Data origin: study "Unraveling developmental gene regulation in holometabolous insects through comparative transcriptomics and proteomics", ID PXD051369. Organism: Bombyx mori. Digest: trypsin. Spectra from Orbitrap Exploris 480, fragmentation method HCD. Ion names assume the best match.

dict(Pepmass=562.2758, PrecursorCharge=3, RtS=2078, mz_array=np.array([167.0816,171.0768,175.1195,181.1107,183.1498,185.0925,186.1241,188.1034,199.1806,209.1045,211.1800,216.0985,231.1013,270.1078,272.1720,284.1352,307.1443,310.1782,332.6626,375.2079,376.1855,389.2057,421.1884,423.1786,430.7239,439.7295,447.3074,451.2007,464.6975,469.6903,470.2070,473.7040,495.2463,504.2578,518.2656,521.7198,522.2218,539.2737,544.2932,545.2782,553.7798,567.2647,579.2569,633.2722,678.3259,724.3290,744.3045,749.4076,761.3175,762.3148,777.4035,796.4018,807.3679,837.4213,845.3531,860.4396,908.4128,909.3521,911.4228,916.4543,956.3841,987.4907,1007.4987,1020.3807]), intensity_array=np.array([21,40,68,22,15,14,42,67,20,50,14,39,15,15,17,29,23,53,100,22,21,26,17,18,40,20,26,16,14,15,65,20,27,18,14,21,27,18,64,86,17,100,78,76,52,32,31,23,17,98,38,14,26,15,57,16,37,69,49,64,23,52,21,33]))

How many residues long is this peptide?
Length: 15 residues.

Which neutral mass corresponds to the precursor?
With 1.00728 as the proton mass, (m/z − 1.00728) × 3 = 1683.806 Da.

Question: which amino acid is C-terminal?
K, lysine.

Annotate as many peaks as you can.
284.1352 b5 2+; 307.1443 y2; 332.6626 b6 2+; 389.2057 b7 2+; 421.1884 y3; 430.7239 b8-H2O 2+; 439.7295 b8 2+; 495.2463 b9-H2O 2+; 539.2737 a5; 553.7798 b10 2+; 567.2647 b5; 579.2569 y5; 678.3259 y6; 749.4076 a7; 777.4035 b7; 807.3679 y7; 860.4396 b8-H2O; 908.4128 y8; 1007.4987 b9

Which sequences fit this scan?
HRDSAPLTEVGTNC(+57.02)K
Match confidence: high
Probably mixed in: NTM(+15.99)EYC(+57.02)YK/2 at m/z 562.72, with 216.0985 b2; 310.1782 y2; 470.2070 y3; 633.2722 y4; 762.3148 y5; 909.3521 y6